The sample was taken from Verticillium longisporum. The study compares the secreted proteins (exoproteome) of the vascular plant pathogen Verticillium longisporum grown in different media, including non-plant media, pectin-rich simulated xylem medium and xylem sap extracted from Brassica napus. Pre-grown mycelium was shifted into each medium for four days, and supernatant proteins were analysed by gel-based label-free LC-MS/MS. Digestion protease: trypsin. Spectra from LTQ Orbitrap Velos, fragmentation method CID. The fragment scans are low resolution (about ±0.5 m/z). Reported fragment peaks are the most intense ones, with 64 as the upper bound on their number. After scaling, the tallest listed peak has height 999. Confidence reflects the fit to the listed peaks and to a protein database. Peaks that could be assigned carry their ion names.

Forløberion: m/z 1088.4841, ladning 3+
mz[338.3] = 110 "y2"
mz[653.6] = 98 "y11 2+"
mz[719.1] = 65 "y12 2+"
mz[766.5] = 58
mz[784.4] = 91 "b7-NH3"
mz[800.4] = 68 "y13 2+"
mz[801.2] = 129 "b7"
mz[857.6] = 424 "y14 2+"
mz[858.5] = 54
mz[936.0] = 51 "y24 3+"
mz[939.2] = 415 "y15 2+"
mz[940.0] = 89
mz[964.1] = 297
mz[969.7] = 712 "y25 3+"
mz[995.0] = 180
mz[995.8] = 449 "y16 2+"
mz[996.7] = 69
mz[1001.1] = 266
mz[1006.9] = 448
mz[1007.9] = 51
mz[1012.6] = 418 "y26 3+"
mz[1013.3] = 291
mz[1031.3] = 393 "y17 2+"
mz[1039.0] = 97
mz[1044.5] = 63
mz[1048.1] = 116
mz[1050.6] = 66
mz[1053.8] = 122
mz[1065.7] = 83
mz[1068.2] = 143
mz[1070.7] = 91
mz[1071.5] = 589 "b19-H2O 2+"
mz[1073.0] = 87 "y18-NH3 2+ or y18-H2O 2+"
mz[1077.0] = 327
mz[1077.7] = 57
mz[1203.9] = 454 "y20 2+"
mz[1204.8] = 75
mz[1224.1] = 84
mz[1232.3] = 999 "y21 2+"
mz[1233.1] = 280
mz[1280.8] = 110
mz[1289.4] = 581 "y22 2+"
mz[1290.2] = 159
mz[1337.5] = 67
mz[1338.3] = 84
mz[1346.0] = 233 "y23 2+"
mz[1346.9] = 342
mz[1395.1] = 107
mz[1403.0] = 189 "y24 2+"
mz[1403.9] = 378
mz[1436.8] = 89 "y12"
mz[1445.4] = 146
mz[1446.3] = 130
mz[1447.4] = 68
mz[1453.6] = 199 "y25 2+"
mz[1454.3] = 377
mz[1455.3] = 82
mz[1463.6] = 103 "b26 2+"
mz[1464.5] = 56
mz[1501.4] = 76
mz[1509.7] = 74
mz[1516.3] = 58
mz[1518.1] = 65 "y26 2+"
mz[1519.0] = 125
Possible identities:
  DIETNNNGPFTALYNYMNSGHVQTEDYR: very high, 99%
Modified residues: none
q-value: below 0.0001
Stretches of unproven order: D1-I2, P9-T11, N18-D26, Y27-R28